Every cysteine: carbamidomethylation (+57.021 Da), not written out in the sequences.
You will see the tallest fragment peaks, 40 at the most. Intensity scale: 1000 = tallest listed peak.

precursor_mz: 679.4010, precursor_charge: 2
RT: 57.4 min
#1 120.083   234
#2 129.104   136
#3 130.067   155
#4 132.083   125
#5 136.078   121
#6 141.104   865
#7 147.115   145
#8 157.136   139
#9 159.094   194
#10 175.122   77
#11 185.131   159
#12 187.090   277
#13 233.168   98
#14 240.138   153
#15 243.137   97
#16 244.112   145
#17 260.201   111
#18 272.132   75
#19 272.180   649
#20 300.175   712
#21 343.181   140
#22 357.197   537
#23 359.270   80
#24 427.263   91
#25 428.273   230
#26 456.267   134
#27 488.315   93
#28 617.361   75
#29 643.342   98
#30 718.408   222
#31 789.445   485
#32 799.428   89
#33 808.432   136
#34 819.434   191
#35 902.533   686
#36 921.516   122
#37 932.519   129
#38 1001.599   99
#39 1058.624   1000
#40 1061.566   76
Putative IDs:
  LWGVLATEEVIK - 0.99
Protein's organism: Brochothrix thermosphacta
Order not fixed by the main ion series: L1-W2
Peaks accounted for: y1 147.115 | y2 260.201 | y3 359.270 | y4 488.315 | y5 617.361 | y6 718.408 | y7 789.445 | y8 902.533 | y9 1001.599 | y10 1058.624 | b2 300.175 | b3 357.197 | b4 456.267 | y1-H2O 129.104 | a2 272.180 | a4 428.273 | internal-LA-CO 157.136 | internal-LA 185.131 | internal-WG 244.112 | internal-WGV 343.181 | imm W 159.094

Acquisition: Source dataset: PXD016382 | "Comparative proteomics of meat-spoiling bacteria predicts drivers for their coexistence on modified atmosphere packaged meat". Conditions of this sample: material: bacterial cells; medium: meat simulation medium; time: exponential growth phase. Enzymatic digestion was performed using trypsin. Instrument: Q Exactive HF-X; fragmentation: HCD.